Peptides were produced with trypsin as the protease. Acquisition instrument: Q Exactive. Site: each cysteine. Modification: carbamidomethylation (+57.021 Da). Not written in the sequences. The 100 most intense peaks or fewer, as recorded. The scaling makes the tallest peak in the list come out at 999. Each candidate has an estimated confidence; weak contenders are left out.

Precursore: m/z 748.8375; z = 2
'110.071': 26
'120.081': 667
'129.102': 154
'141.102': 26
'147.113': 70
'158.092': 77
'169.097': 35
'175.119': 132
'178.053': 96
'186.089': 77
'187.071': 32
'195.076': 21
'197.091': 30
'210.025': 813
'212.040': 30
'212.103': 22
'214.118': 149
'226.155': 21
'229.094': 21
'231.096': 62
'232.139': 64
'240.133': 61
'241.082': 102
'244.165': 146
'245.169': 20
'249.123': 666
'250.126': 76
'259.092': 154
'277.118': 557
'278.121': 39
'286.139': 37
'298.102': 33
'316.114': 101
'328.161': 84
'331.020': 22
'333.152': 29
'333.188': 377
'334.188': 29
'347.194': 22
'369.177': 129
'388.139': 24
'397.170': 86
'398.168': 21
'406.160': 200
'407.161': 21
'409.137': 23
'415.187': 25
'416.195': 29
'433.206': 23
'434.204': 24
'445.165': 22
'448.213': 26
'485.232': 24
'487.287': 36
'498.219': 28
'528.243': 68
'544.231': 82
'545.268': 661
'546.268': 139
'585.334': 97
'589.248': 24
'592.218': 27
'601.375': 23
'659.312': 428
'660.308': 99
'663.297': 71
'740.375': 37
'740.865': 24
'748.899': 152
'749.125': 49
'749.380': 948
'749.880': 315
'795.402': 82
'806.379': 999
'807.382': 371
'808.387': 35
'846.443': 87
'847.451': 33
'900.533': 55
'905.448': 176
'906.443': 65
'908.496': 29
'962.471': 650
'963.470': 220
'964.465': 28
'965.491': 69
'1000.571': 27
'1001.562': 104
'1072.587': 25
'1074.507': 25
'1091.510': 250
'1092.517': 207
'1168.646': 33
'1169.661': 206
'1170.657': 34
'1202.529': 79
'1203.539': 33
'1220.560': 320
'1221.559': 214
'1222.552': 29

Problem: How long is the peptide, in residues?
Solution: 13 amino acid residues.

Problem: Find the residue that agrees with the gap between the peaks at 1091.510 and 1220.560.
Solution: Between the peaks lies a gap of 129.050, matching glutamate (E), for which the residue mass is 129.043.

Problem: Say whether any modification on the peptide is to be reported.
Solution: None.

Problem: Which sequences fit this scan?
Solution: FEEEGVFNPDTGR
Chance of being right: 99%

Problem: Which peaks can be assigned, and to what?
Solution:
- y(1), 175.119
- y(2), 232.139
- y(3), 333.188
- y(4), 448.213
- y(5), 545.268
- y(6), 659.312
- y(7), 806.379
- y(8), 905.448
- y(9), 962.471
- y(10), 1091.510
- y(11), 1220.560
- b(2), 277.118
- b(3), 406.160
- y(1)-17, 158.092
- y(5)-17, 528.243
- a(2), 249.123
- internal EG, 187.071
- internal NP, 212.103
- internal EE-28, 231.096
- internal EE-18, 241.082
- internal EE, 259.092
- internal EGV, 286.139
- internal EEG-18, 298.102
- internal EEG, 316.114
- internal EGVF, 433.206
- imm(F), 120.081
- a(2) M+1, 250.126
- b(2) M+1, 278.121
- y(3) M+1, 334.188
- b(3) M+1, 407.161
- y(5) M+1, 546.268
- y(7) M+1, 807.382
- y(7) M+2, 808.387
- y(8) M+1, 906.443
- y(9) M+1, 963.470
- y(9) M+2, 964.465
- y(10) M+1, 1092.517
- y(11) M+1, 1221.559
- y(11) M+2, 1222.552

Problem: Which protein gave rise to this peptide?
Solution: oligopeptidase A (prlC, Q9I765), residues 626 to 638.

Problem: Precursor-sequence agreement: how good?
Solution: Calculated m/z 748.8362 implies an error of +1.7 ppm.

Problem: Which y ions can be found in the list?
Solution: y1, y2, y3, y4, y5, y6, y7, y8, y9, y10 and y11.